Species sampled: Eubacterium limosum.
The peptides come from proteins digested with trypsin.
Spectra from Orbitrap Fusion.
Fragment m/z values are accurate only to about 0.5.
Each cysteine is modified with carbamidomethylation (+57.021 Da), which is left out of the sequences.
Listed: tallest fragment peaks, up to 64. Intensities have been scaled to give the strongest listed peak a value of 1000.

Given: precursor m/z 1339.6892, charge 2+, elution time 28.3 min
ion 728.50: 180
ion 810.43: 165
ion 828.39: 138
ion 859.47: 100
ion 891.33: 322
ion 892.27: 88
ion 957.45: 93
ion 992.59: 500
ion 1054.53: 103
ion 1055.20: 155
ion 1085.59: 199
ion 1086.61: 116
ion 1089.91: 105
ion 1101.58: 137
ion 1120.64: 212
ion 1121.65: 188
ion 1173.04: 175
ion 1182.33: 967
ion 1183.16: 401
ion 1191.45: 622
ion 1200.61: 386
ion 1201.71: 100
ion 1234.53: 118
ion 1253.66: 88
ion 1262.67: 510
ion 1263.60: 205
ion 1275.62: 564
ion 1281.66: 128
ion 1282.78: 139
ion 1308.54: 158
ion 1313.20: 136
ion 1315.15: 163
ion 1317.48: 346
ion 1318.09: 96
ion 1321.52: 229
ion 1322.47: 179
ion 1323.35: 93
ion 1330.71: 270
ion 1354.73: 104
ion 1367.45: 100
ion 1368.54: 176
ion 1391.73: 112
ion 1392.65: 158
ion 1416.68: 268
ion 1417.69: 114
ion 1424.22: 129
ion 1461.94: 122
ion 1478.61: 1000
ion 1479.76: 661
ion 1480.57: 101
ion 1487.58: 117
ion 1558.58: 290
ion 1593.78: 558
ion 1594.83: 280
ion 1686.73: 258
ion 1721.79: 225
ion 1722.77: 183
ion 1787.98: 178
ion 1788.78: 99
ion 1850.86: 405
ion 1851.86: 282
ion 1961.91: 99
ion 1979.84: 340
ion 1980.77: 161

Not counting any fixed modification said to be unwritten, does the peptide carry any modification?
The answer is no.

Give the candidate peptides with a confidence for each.
VTDALAKEEKDSEAAQTYANVVAVR
P(correct): 99%
Next best: none close

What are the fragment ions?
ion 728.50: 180 y7
ion 810.43: 165 b8-H2O
ion 828.39: 138 b8
ion 859.47: 100 unknown
ion 891.33: 322 y8
ion 892.27: 88 y8 iso1
ion 957.45: 93 b9
ion 992.59: 500 y9
ion 1054.53: 103 y19^2
ion 1055.20: 155 unknown
ion 1085.59: 199 b10
ion 1086.61: 116 b10 iso1
ion 1089.91: 105 y20^2
ion 1101.58: 137 unknown
ion 1120.64: 212 y10
ion 1121.65: 188 y10 iso1
ion 1173.04: 175 unknown
ion 1182.33: 967 y22^2
ion 1183.16: 401 unknown
ion 1191.45: 622 y11
ion 1200.61: 386 b11
ion 1201.71: 100 b11 iso1
ion 1234.53: 118 unknown
ion 1253.66: 88 unknown
ion 1262.67: 510 y12
ion 1263.60: 205 y12 iso1
ion 1275.62: 564 unknown
ion 1281.66: 128 unknown
ion 1282.78: 139 unknown
ion 1308.54: 158 unknown
ion 1313.20: 136 unknown
ion 1315.15: 163 unknown
ion 1317.48: 346 unknown
ion 1318.09: 96 unknown
ion 1321.52: 229 unknown
ion 1322.47: 179 unknown
ion 1323.35: 93 unknown
ion 1330.71: 270 precursor-H2O^2
ion 1354.73: 104 unknown
ion 1367.45: 100 unknown
ion 1368.54: 176 unknown
ion 1391.73: 112 y13
ion 1392.65: 158 unknown
ion 1416.68: 268 b13
ion 1417.69: 114 b13 iso1
ion 1424.22: 129 unknown
ion 1461.94: 122 unknown
ion 1478.61: 1000 y14
ion 1479.76: 661 y14 iso1
ion 1480.57: 101 unknown
ion 1487.58: 117 b14
ion 1558.58: 290 b15
ion 1593.78: 558 y15
ion 1594.83: 280 y15 iso1
ion 1686.73: 258 b16
ion 1721.79: 225 y16
ion 1722.77: 183 y16 iso1
ion 1787.98: 178 b17
ion 1788.78: 99 unknown
ion 1850.86: 405 y17
ion 1851.86: 282 y17 iso1
ion 1961.91: 99 y18-H2O
ion 1979.84: 340 y18
ion 1980.77: 161 y18 iso1

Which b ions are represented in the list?
b8, b9, b10, b11, b13, b14, b15, b16 and b17.